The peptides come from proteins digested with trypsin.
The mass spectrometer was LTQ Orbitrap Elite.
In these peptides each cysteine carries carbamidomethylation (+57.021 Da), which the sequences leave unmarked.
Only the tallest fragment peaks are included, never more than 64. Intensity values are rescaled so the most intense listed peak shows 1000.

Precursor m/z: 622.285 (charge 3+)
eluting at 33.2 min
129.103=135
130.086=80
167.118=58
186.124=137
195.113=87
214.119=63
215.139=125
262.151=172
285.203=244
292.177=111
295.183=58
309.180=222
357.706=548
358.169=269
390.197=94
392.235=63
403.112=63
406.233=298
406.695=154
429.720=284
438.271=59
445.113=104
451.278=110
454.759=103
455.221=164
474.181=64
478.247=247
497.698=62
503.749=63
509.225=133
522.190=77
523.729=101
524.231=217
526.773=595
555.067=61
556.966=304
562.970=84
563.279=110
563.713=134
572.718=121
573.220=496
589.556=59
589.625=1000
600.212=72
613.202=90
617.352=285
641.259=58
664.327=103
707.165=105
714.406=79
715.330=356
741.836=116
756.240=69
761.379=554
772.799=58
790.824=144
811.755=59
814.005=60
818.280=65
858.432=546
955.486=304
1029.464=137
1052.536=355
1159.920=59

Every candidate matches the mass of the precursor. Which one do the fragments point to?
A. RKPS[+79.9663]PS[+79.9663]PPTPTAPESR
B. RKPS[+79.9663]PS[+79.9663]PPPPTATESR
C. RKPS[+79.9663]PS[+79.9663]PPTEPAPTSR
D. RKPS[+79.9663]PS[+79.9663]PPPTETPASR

It's B: RKPS[+79.9663]PS[+79.9663]PPPPTATESR. Count of matched b and y ions: 9 for A, 12 for B, 9 for C and 10 for D.

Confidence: very high, 99%
Peak assignments: p-H3PO4³⁺ 589.625 | y10²⁺ 526.773 | y7 761.379 | y8 858.432 | b6-H3PO4 715.330 | y10 1052.536 | y9 955.486 | y8²⁺ 429.720 | b6-H3PO4²⁺ 358.169 | y9²⁺ 478.247 | b2 285.203 | y2 262.151 | b8-H3PO4²⁺ 455.221 | b7-H3PO4²⁺ 406.695 | y14²⁺ 790.824 | y14-H3PO4²⁺ 741.836 | b4-H3PO4 451.278 | y5 563.279 | y6 664.327 | PP internal 195.113 | b9-H3PO4²⁺ 503.749 | PP-CO internal 167.118